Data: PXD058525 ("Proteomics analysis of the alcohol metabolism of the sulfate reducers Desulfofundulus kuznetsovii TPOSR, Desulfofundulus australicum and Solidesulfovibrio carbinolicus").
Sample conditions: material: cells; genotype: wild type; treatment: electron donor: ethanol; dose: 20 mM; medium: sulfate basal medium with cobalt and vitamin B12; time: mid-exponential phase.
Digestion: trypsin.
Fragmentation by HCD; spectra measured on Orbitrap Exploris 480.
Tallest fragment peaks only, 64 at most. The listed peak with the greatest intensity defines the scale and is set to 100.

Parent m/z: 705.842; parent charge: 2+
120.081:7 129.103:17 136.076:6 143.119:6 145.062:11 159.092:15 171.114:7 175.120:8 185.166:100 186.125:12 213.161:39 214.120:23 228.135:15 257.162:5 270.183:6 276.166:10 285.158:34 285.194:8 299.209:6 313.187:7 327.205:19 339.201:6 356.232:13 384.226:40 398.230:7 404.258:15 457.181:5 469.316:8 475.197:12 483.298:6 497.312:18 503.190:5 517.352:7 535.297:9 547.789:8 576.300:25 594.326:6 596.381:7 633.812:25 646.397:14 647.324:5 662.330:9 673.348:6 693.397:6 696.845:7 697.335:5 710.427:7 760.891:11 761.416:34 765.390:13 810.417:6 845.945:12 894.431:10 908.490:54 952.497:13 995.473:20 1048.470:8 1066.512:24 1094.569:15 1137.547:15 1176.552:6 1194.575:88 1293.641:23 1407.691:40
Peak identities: 175.120 y1, 276.166 y2, 404.258 y3, 517.352 y4, 646.397 y5, 761.416 y6, 908.490 y7, 1094.569 y8, 547.789 y8(2+), 576.300 y9(2+), 633.812 y10(2+), 662.330 y11(2+), 145.062 b2, 503.190 b5, 475.197 a5, 696.845 precursor-18(2+), 697.335 precursor-17(2+), 120.081 Imm-F, 159.092 Imm-W
Interpretation: SGN[+0.9840]GWFDELKTR
Confidence: very strong, 99%
Mods: deamidation on N3; Precursor neutral mass: 1409.669 Da; Order not fixed by the main ion series: none